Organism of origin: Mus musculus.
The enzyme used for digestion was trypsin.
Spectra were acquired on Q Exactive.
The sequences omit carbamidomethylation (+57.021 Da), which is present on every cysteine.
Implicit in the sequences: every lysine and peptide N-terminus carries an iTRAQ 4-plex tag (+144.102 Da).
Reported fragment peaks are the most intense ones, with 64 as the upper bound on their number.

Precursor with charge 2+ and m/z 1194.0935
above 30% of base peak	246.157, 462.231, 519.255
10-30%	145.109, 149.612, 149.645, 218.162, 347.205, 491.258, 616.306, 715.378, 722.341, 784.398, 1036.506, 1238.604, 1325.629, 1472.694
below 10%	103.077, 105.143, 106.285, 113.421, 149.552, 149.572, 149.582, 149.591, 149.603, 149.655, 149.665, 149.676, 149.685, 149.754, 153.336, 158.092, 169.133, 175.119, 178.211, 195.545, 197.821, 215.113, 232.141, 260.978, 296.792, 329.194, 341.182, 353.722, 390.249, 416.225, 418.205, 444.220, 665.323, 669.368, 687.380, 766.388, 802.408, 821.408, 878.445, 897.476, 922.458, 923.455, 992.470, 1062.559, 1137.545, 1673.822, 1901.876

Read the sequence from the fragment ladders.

The precursor has m/z 1194.0935 and charge 2+, which gives a neutral mass of 2386.172 Da.

y-ion series, C-terminus onward, starting at 19.018 (water plus a proton):
y1 175.119: +156.101 = R
y2 232.141: +57.022 = G
y 491.258: +259.117 = a gap (could be C(+57.02) + V, or M + Q, in either order)
y 665.323: +174.065 = a mass that would fit S + S
y 722.341: +57.018 = G
y 821.408: +99.067 = V
y 922.458: +101.050 = T
y 1036.506: +114.048 = N
y 1137.545: +101.039 = T
y 1238.604: +101.059 = T
y 1325.629: +87.025 = S
y 1472.694: +147.065 = F
Remaining mass between the last y ion and MH+: 914.49 = an unread stretch

Stepping through the b ions from the N-terminus, beginning from a proton (1.007):
b1 246.157: +245.150 = T with the terminal +144.10
b2 347.205: +101.048 = T
b3 462.231: +115.026 = a mass that would fit D
b4 519.255: +57.024 = G
b5 616.306: +97.051 = P
b6 715.378: +99.072 = V
b7 802.408: +87.030 = S
b9 1062.559: +260.151 = a gap (could be F + L/I, in either order)

b 802.408 plus y 1472.694 differs from the neutral mass plus two protons by 113.09 = L/I

What the steps support is TT[gap 115.026]GPVSLFSTTNTVG[gap 174.065][gap 259.117]GR; they leave the rest open. Each L may be isoleucine.

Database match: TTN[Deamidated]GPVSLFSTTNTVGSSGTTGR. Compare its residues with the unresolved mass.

Gap 115.026 -> N[Deamidated] (115.027)
Gap 174.065 -> SS (174.064)
Gap 259.117 -> GTT (259.117)
The peptide's calculated mass is 2386.173 Da.

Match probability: 0.99
Annotated peaks: intact tag (145.109), y1-NH3 (158.092), y1 (175.119), y2-NH3 (215.113), a1 (218.162), y2 (232.141), b1 (246.157), b2-H2O (329.194), GPVS internal (341.182), b2 (347.205), y4-H2O (416.225), b3-H2O (444.220), b3 (462.231), y5 (491.258), b4 (519.255), b5 (616.306), y7 (665.323), a6 (687.380), b6 (715.378), y8 (722.341), b7-H2O (784.398), b7 (802.408), y9 (821.408), b8-H2O (897.476), y10 (922.458), y10 13C (923.455), y11 (1036.506), b9 (1062.559), y12 (1137.545), y13 (1238.604), y14 (1325.629), y15 (1472.694)